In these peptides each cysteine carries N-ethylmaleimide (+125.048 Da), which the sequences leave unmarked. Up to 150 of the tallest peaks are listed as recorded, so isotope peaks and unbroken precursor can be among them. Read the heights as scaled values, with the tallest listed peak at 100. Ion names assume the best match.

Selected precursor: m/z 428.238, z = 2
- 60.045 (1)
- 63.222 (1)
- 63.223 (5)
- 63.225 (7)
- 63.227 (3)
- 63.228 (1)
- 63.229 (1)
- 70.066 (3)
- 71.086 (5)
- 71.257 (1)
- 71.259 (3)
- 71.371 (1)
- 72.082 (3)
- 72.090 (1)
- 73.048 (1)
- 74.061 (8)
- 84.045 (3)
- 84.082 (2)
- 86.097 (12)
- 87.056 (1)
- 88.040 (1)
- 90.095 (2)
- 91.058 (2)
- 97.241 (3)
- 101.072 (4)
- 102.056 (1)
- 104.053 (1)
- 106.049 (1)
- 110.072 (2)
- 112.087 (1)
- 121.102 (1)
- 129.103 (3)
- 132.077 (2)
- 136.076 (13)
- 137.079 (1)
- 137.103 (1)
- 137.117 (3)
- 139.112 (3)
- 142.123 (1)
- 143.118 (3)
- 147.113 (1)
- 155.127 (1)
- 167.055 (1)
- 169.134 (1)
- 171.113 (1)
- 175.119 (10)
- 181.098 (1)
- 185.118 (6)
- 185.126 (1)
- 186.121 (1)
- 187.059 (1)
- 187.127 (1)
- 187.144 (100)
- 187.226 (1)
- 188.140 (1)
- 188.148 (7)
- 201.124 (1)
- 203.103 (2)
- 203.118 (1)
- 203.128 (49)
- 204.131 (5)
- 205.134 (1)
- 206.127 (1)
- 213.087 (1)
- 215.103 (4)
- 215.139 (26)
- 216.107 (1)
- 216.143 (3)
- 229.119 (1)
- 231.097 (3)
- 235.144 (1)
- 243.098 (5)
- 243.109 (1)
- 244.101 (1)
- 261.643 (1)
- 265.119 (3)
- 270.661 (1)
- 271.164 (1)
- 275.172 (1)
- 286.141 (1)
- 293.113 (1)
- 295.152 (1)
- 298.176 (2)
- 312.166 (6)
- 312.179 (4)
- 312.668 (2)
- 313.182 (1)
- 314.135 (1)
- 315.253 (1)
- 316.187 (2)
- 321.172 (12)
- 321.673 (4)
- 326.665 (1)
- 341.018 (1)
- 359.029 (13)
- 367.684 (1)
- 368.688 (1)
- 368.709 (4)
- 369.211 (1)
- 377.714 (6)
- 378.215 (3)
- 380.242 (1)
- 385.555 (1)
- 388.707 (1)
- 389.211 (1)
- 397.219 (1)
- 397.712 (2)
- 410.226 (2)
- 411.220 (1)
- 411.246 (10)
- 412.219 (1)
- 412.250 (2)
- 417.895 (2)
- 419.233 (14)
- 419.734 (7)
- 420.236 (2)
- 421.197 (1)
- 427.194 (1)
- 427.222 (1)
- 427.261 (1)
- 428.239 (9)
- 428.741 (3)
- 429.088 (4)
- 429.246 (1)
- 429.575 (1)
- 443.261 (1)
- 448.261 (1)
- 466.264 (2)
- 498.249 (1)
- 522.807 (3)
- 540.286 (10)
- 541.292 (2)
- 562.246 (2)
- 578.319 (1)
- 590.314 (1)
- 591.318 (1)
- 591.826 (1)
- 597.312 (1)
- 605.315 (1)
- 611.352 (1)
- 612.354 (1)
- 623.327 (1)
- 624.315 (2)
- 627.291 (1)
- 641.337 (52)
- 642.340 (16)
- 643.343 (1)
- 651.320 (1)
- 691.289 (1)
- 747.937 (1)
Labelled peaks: y1+ +R 175.119; y2+ +H 312.179; y3+ +V 411.246; y4+ +E 540.286; y5+ +T 641.337; y5++ 321.172; y6++ +L 377.714; b2+ +TL 215.139; b3+ +T 316.187; y2-NH3+ 295.152; y4-H2O++ 261.643; y5-H2O+ 623.327; y5-NH3+ 624.315; y5-H2O++ 312.166; y6-H2O++ 368.709; b3-H2O+ 298.176; a1+ 74.061; a2+ 187.144; parent-H2O++ 419.233; parent++ 428.239; EV-CO internal 201.124; TE-CO internal 203.103; TE-H2O internal 213.087; EV internal 229.119; TE internal 231.097; imm V 72.082; imm E-H2O 84.045; imm L/I 86.097; imm E 102.056; imm H 110.072; imm R-NH3 112.087; a2+ isotope 188.148; b2+ isotope 216.143; y5-H2O++ isotope 312.668; y2+ isotope 313.182; y5++ isotope 321.673; y6-H2O++ isotope 369.211; y6++ isotope 378.215; y3+ isotope 412.250; parent-H2O++ isotope 419.734; parent-H2O++ 2nd isotope 420.236; parent++ isotope 428.741; parent++ 2nd isotope 429.246; y4+ isotope 541.292; y5+ isotope 642.340; y5+ 2nd isotope 643.343
Proposed peptide: TLTEVHR [confident, 99%]
Mods: none
Elemental formula: C36H62N12O12
Calculated monoisotopic mass: 854.4610 Da
Observed mass: 854.461 Da
Order not shown by the fragments: none

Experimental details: Sample origin: Drosophila melanogaster. Experimental condition: strain: S2R+; material: cells; silac mix: Hakai knockdown (heavy) vs lacZ control knockdown (light), forward. Peptides were generated by digestion with trypsin. Fragmentation by HCD; spectra measured on Q Exactive Plus.